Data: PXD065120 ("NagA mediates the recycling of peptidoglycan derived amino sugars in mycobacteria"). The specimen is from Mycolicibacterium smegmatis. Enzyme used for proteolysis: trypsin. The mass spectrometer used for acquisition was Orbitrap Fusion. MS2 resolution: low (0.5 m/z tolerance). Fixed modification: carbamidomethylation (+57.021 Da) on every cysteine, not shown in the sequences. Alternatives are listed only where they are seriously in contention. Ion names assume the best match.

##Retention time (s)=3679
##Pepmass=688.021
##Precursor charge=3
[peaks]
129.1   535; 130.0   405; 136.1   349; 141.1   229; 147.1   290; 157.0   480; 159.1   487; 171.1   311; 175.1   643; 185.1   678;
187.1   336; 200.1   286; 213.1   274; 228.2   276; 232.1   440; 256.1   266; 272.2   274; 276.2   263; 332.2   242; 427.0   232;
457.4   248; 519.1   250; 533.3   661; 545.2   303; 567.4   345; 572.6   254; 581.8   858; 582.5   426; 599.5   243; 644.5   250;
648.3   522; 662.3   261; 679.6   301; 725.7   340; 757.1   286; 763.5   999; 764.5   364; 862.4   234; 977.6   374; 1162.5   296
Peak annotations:
157.0,a2 or y1-H2O
175.1,y1
185.1,b2
272.2,b3
276.2,y2
533.3,y5
662.3,y6
763.5,y7
764.5,y7 13C
862.4,y8
Top hit: AISVQM(ox)PALGESVTEGTVTR
Assignment confidence: very likely
Runners-up: none
Formula: C86H148N24O32S | Cleavages seen: 8 of 19 | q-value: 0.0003 | Protein: Dihydrolipoamide acetyltransferase component of pyruvate dehydrogenase complex (sucB, I7GD73) | Organism: Mycolicibacterium smegmatis